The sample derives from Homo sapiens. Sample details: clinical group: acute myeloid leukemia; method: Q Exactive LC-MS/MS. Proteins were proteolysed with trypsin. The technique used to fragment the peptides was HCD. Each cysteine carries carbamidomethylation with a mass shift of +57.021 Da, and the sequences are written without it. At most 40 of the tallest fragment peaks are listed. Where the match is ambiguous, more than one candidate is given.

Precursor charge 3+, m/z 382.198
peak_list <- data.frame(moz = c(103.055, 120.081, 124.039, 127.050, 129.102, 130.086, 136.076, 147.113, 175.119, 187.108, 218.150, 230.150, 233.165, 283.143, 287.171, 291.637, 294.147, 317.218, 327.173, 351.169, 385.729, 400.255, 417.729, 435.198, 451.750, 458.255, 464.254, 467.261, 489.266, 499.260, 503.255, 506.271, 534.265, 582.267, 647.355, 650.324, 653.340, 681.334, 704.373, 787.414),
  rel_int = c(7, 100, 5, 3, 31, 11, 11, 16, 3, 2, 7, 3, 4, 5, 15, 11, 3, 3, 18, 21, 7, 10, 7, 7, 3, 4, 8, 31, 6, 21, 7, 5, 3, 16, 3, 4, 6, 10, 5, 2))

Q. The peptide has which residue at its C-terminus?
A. It is lysine (K).

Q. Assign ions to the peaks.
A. 120.081 -> immonium F | 129.102 -> y1-H2O | 467.261 -> y8-CH4SO++ | 351.169 -> y3 | 499.260 -> y8++ | 582.267 -> b4 | 147.113 -> y1 | 287.171 -> y3-CH4SO | 291.637 -> b4++ | 130.086 -> y1-NH3 | 136.076 -> immonium Y | 400.255 -> y4-CH4SO | 681.334 -> b5 | 464.254 -> y4 | 417.729 -> y7++ | 435.198 -> int YRD | 385.729 -> y7-CH4SO++ | 653.340 -> a5 | 283.143 -> a2 | 230.150 -> y2-CH4SO | 294.147 -> y2 | 534.265 -> int YRDV

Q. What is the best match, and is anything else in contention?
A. FYRDVLGM[Oxidation]K
Confidence in the match: 99%

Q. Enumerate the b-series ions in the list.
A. b4 and b5.

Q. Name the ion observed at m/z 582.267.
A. The ion b4 accounts for m/z 582.267: the first 4 residues (FYRD), charge 1+.

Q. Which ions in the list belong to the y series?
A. y1, y2, y3, y4, y7 and y8.

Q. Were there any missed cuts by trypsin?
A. 1 left uncut: after R3.